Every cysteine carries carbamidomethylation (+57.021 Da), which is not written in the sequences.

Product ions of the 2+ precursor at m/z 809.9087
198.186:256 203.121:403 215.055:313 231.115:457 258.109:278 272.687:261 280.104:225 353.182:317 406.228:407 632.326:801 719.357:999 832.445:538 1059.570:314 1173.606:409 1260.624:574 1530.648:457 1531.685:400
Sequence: VMQSNGGLISPETASK
Estimated confidence: 99%
Modified residues: none
Formula: C67H115N19O25S
Theoretical neutral mass: 1617.8032 Da
Explained intensity: 66%
Cleavages seen: 8 of 15
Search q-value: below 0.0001
Protein match: N-methylhydantoinase A (hyuA, O66925)
Measured neutral mass: 1617.803 Da
Explained peaks: 406.228: y4, 632.326: y6, 719.357: y7, 832.445: y8, 1059.570: y11, 1173.606: y12, 1260.624: y13, 231.115: b2, 203.121: a2

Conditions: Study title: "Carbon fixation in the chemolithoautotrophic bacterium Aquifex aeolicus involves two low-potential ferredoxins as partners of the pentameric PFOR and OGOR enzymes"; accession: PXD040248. Sample: Aquifex aeolicus. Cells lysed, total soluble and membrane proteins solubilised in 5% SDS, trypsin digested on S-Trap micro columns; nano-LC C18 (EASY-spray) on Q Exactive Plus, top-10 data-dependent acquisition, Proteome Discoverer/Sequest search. Sample details: strain: VF5; material: cells; medium: SME mineral medium with thiosulfate under H2/CO2; time: late exponential phase; extract: total protein extract (5% SDS), S-Trap digestion. Proteolytic enzyme: trypsin. The spectra were recorded with HCD fragmentation.